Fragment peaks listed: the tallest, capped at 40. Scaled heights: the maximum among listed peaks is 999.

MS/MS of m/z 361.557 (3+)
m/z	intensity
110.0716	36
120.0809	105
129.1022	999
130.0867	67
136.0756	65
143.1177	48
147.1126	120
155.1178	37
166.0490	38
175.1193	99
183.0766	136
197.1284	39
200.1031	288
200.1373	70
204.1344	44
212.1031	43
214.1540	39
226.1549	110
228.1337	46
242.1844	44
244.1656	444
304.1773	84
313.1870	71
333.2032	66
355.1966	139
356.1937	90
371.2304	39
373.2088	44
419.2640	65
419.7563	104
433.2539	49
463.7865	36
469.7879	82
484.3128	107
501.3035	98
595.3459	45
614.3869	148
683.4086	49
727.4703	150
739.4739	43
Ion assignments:
147.1126	y(1) +K
244.1656	y(2) +P
373.2088	y(3) +E
501.3035	y(4) +K
614.3869	y(5) +L
727.4703	y(6) +I
463.7865	y(8)^2 +AQ
228.1337	b(2) +(cam)-VA
356.1937	b(3) +Q
130.0867	y(1)-NH3
226.1549	y(2)-H2O
355.1966	y(3)-H2O
419.2640	y(7)-H2O^2
419.7563	y(7)-NH3^2
129.1022	a(1)
200.1373	a(2)
200.1031	int. AQ
242.1844	int. LK
313.1870	int. AQI
371.2304	int. LKE
484.3128	int. ILKE
Hits:
1. (cam)-VAQILKEPK (good)
Formula: C49H87N13O14; Share of listed intensity explained: 74%; Bond coverage: 8 of 8; Source protein: ATP synthase peripheral stalk subunit OSCP, mitochondrial (ATP5PO, A0A9L0SXV8); Protein positions: 79-87; Neutral mass: 1081.649 Da; Residues whose order the peaks leave open: none

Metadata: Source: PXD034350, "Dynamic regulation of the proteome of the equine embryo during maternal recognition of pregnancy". The origin of the sample is Equus caballus. Sample conditions: material: embryo (conceptus). Peptides were produced with trypsin as the protease. Instrument: Q Exactive HF; fragmentation: HCD.